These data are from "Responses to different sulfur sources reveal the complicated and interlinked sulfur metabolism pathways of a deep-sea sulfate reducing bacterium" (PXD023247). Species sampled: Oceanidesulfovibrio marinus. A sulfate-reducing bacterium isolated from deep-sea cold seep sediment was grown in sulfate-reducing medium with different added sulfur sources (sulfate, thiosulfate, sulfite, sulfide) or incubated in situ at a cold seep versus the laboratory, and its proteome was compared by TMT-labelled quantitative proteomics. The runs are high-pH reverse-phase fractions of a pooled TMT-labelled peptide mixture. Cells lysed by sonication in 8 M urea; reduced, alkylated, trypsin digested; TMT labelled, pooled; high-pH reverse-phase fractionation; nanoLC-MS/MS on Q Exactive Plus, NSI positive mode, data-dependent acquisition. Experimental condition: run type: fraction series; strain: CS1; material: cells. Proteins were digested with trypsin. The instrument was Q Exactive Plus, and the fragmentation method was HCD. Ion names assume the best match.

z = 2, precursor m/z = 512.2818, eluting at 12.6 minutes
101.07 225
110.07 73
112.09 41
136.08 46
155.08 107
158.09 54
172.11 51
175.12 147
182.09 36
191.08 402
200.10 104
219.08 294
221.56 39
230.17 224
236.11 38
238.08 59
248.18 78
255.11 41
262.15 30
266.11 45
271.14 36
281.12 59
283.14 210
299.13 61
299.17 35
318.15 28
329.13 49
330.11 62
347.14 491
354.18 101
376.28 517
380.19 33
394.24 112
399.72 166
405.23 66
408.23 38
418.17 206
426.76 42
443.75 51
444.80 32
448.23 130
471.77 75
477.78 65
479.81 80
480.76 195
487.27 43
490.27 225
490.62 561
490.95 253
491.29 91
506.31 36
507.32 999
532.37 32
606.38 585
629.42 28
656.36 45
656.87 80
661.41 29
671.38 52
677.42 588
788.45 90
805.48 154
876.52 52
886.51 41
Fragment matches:
507.32: y2
677.42: y4
606.38: y3
376.28: y1
347.14: b3
191.08: a2
219.08: b2
101.07: imm. Q
230.17: whole tag
283.14: b3-CH4SO
418.17: b4
805.48: y5
155.08: b2-CH4SO
200.10: internal-AQ
354.18: b4-CH4SO
788.45: y5-NH3
330.11: b3-NH3
876.52: y6
172.11: internal-AQ-CO
329.13: b3-H2O
271.14: internal-AQA
299.17: internal-QAV
Leading candidate: M[+15.9949]AQAVMK[+229.1629] [99%]
PTMs: oxidation on M1 and a TMT 6/10/11-plex tag on K7; Chemical formula: C40[13C]4H79N10[15N]O12S2; Error: +3.4 ppm; Bond coverage: 6 of 6; Order taken from the database: none